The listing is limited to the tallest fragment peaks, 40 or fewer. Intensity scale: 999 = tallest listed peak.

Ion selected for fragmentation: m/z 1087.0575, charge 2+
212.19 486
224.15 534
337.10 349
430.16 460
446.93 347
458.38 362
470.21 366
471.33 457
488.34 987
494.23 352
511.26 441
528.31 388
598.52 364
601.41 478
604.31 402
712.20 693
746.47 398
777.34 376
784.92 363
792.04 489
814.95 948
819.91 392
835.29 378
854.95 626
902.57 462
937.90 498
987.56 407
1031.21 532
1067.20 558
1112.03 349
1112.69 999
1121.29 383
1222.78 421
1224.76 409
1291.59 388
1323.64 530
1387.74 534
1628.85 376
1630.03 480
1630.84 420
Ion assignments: 488.34: y(4), 601.41: y(5) +I, 1387.74: y(12), 471.33: b(4)
Candidate: IDNQTITTSENVQQIVQNK [uncertain, 60%]; something unlisted [uncertain, 40%]
Observed mass: 2172.100 Da

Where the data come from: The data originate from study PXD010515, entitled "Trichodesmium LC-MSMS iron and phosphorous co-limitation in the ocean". Sample source (organism): Trichodesmium erythraeum IMS101. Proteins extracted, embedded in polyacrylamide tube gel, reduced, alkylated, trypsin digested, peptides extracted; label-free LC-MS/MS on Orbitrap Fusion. The digest was prepared with trypsin. Which instrument? Orbitrap Fusion. MS2 resolution: low (0.5 m/z tolerance).